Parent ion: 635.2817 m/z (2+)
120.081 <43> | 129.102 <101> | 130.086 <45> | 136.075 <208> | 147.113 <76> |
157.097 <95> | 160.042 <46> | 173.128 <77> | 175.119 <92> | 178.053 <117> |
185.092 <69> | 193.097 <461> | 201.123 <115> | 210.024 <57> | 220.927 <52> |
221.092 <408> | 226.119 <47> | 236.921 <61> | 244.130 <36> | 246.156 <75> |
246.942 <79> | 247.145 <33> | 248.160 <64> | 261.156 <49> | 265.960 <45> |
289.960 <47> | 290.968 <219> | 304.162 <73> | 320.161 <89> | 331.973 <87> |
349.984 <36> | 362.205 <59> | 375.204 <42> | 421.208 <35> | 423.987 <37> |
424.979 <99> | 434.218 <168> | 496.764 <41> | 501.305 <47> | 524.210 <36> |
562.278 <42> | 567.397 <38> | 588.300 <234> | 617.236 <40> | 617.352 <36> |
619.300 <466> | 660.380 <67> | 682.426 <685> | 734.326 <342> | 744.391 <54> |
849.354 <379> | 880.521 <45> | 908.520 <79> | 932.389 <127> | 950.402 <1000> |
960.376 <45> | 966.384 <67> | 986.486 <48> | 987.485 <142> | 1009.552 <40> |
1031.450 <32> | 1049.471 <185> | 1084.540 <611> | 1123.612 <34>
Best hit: GYVTDDGQGMGR(me)
Probability correct: 0.65
Observed mass: 1268.549 Da
Interpreted peaks: 136.075 immonium Y, 173.128 internal-VT-CO, 193.097 a2, 201.123 internal-VT, 221.092 b2, 246.156 y2, 320.161 b3, 421.208 b4, 434.218 y4, 562.278 y5, 619.300 y6, 734.326 y7, 849.354 y8, 932.389 y9-H2O, 950.402 y9, 1031.450 y10-H2O, 1049.471 y10

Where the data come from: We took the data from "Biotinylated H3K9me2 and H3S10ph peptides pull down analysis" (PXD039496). Derived from Mus musculus. The sample: strain: EGFP-SSC cell line; material: spermatogonial stem cell lysate; time: 48 h differentiation co-culture; extract: biotin-streptavidin peptide pull-down, on-bead digest. Protease for the digest: trypsin. MS used: Orbitrap Fusion Lumos. The peak lists were processed by MaxQuant, which moves fragments of known charge to their 1+ m/z.